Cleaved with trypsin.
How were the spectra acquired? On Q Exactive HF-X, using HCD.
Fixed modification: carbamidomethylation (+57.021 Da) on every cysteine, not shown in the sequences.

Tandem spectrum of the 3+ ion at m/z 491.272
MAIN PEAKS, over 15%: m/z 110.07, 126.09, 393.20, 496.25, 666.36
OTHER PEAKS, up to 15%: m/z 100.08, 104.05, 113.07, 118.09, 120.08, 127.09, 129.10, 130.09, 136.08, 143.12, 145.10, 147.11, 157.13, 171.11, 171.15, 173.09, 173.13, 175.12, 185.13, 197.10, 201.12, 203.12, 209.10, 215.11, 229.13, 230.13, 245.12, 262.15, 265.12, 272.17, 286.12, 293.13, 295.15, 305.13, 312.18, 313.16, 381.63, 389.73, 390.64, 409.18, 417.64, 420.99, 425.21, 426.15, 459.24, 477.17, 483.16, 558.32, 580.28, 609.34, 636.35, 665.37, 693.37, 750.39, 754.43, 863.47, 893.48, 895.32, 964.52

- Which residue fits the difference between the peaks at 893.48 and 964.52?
  The match is alanine (A): gap 71.04, residue mass 71.04.

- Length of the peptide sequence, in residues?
  Residue count: 14.

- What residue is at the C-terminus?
  R = arginine.

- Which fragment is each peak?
  - 110.07: immonium H
- 126.09: immonium K(ac)-NH3
- 136.08: immonium Y
- 143.12: immonium K(ac)
- 173.13: a2
- 175.12: y1
- 201.12: b2
- 245.12: y2-NH3
- 262.15: y2
- 425.21: y3
- 496.25: y4
- 609.34: y5
- 636.35: b6
- 665.37: a7
- 666.36: y6
- 693.37: b7
- 863.47: b9
- 893.48: y9
- 964.52: y10

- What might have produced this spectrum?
  LSK(+42.01)HAGGIGIAYSR (prob. 0.99)

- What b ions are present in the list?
  b2, b6, b7 and b9.

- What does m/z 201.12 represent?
  The signal at m/z 201.12 is annotated b2: the first 2 residues (LS), charge 1+.